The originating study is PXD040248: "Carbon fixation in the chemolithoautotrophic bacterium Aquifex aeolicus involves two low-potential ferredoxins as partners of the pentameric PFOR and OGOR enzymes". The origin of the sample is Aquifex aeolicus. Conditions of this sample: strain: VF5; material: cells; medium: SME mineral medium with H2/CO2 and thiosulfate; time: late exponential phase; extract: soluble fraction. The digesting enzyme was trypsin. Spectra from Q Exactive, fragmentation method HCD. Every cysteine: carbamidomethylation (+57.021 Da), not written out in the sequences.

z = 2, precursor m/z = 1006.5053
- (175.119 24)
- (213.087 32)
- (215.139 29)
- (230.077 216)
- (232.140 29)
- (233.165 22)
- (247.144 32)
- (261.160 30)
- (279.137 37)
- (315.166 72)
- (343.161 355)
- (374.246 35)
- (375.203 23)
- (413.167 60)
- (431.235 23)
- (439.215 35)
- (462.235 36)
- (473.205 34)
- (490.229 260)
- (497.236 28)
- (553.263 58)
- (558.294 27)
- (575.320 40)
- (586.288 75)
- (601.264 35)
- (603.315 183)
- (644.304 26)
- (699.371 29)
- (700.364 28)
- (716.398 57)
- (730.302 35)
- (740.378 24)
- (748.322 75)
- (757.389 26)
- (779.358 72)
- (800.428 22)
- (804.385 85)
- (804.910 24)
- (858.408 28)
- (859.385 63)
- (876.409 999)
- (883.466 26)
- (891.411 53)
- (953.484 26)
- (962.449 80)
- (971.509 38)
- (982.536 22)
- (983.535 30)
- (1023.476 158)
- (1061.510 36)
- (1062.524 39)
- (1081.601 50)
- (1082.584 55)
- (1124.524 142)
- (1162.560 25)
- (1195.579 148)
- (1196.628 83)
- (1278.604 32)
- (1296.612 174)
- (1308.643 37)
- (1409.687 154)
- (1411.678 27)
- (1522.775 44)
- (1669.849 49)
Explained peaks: 215.139: IT internal, 230.077: b2, 233.165: IF-CO internal, 261.160: IF internal, 315.166: a3, 343.161: b3, 374.246: IFI internal, 375.203: NIF internal, 439.215: y3, 462.235: a4, 473.205: b4-NH3, 490.229: b4, 553.263: y4, 575.320: a5, 586.288: b5-NH3, 601.264: PPENY internal, 603.315: b5, 699.371: b6-NH3, 716.398: b6, 730.302: PPENYE internal, 779.358: y6, 800.428: b7-NH3, 858.408: y7-H2O, 859.385: y7-NH3, 876.409: y7, 971.509: b9-H2O, 1023.476: y8, 1124.524: y9, 1278.604: y11-H2O, 1296.612: y11, 1409.687: y12, 1522.775: y13, 1669.849: y14
Possible peptides:
- DNIFIITATFPPENYEK [very high, 99%]
Modified residues: none
Formula: C94H138N20O29
Theoretical neutral mass: 2010.9939 Da
Precursor mass error: +1.1 ppm
Matched intensity: 73%
Cleavages seen: 11 of 16
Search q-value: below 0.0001
Protein's organism: Aquifex aeolicus